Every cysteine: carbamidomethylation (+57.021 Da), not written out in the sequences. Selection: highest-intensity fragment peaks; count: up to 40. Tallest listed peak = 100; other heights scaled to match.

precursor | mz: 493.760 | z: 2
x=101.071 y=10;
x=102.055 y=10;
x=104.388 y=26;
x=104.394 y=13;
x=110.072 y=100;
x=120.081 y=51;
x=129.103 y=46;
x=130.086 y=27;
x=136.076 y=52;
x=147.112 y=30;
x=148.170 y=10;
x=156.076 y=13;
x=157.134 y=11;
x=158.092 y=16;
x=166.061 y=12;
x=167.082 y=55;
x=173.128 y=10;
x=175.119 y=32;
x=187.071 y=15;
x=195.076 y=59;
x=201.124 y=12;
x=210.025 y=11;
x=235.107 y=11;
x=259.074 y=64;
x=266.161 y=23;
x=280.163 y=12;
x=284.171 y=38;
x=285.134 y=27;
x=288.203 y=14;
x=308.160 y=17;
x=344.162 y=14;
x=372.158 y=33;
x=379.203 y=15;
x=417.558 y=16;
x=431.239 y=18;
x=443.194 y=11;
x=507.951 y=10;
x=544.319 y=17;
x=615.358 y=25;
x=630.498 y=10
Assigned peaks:
101.071: imm. Q
110.072: imm. H
120.081: imm. F
129.103: y(1)-H2O+
130.086: y(1)-NH3+
147.112: y(1)+
195.076: b(2)-CH4SO+
259.074: b(2)+
266.161: y(2)-H2O+
284.171: y(2)+
285.134: int. FH
308.160: b(3)-CH4SO+
344.162: a(3)+
372.158: b(3)+
431.239: y(3)+
443.194: b(4)+
544.319: y(4)+
615.358: y(5)+
ID: (-17.03)-QM(+15.99)LALFHK 0.99
Modified residues: cyclisation to pyroglutamate on the N-terminus and oxidation on M2
Formula: C46H71N11O11S
Calculated monoisotopic mass: 985.5055 Da
Matched intensity: 61%
Bonds covered: 6 of 7
Protein: Glycoside hydrolase, family 31 (L490_3987, A0ABR4RAW1)
Location: 247-254
Species: Bordetella bronchiseptica
Order not fixed by the main ion series: Q1-M2

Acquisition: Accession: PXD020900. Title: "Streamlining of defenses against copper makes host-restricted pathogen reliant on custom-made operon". The sample material stems from Bordetella bronchiseptica. Experimental condition: material: cells; medium: Stainer-Scholte medium. The sample was digested using trypsin. MS used: Q Exactive.